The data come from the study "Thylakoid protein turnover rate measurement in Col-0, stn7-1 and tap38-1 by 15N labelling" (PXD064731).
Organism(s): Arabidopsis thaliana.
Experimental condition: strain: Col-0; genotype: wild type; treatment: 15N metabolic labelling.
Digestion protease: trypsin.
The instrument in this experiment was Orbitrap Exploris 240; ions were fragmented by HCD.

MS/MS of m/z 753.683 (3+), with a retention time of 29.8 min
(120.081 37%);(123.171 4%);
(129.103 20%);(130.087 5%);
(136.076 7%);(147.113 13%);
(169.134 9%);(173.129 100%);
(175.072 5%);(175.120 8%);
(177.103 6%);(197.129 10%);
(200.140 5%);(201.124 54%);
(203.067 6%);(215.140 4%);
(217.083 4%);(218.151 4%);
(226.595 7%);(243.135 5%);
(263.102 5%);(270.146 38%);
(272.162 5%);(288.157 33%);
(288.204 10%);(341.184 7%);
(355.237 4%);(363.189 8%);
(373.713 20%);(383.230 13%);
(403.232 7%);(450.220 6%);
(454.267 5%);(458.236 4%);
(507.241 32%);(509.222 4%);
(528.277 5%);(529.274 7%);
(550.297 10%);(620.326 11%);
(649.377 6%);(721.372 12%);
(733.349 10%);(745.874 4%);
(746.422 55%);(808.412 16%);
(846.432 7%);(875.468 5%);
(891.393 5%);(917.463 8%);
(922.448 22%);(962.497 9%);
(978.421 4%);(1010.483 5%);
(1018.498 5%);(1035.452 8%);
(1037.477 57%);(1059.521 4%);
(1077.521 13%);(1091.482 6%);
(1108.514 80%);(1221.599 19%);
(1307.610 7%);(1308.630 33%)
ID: KAQEAM(+15.99)Q(+0.98)SSGFDSEPVFNAAK
Assignment confidence: probable, 90%
Lower-ranked matches: KAQ(+0.98)EAM(+15.99)QSSGFDSEPVFNAAK - outside chance, 5%
PTMs: oxidation on M6 and deamidation on Q7 | Molecular formula: C96H147N25O36S | Calculated mass: 2258.0161 Da | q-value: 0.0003 | Precursor neutral mass: 2258.027 Da | Residues the ladder does not order: K1-A2, Q3-A5, M6-S8, N18-A19
Annotation (top candidate): [(746.422, "y7"), (201.124, "y2-NH3"), (120.081, "imm(F)"), (129.103, "y1-H2O"), (373.713, "y7²⁺"), (147.113, "y1"), (1077.521, "y10"), (550.297, "y5"), (962.497, "y9"), (1035.452, "b10"), (403.232, "y4"), (649.377, "y6"), (130.087, "y1-NH3"), (891.393, "b8"), (200.140, "b2"), (272.162, "y3-NH3"), (528.277, "b5"), (875.468, "y8"), (978.421, "b9"), (218.151, "y2"), (1059.521, "y10-H2O"), (509.222, "b10-H2O²⁺")]